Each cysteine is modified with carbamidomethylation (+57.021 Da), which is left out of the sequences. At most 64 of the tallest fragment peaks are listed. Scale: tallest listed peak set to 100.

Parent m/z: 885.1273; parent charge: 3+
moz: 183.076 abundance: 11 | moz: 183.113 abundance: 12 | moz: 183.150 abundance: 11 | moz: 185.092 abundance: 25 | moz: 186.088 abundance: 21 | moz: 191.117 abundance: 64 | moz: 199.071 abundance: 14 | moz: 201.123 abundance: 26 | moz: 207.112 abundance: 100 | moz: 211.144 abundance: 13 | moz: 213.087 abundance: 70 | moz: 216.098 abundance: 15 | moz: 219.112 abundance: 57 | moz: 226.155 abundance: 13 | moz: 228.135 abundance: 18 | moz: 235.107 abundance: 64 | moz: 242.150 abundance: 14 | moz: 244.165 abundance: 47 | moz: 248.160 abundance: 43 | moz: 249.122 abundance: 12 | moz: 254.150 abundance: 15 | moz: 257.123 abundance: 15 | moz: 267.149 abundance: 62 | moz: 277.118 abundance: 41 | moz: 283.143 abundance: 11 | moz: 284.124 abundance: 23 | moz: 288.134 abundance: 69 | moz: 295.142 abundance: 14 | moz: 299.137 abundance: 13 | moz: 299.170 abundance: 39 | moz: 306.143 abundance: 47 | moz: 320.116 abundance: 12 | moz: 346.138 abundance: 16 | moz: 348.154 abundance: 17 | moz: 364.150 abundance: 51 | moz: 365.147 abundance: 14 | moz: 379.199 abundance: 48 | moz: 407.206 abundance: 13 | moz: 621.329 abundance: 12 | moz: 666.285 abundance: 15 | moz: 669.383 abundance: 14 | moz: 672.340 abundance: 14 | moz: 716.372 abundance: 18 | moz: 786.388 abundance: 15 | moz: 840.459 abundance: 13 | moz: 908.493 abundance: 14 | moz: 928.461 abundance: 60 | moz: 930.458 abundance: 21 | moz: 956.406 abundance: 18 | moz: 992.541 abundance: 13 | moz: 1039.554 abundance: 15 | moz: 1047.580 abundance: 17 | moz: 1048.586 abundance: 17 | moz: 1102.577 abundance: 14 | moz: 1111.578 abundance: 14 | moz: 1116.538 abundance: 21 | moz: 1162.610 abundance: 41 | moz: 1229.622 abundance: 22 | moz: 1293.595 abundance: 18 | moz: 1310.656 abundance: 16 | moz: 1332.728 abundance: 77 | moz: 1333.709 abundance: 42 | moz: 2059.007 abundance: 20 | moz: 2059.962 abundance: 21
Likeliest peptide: FASFEAQGALANIAVDKANLEIMTK via the M+1 peak
Conf.: 0.80
Not ruled out: FASFEAQGALAN[+0.9840]IAVDKANLEIMTK - 0.05
From protein: HLA class II histocompatibility antigen, DR alpha chain (HLA-DRA, P01903)
Location: 76-100
Marked peaks (best match): {"a2": 191.117, "b2": 219.112, "GAL internal": 242.150, "y2": 248.160, "AQG internal": 257.123, "b3-H2O": 288.134, "LAN internal": 299.170, "b3": 306.143, "SFE-H2O internal": 346.138, "FEA internal": 348.154, "SFE internal": 364.150, "y3": 379.199, "y5": 621.329, "y9": 1047.580, "y9+i": 1048.586, "y10": 1162.610}

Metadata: Biological source: Homo sapiens. Sample conditions: material: colon mucosa biopsy; clinical group: rheumatoid arthritis, gastrointestinal healthy; method: label-free LC-MS/MS, Q Exactive Plus, positive DDA. The enzyme used for digestion was trypsin. Precursor fragmentation: HCD.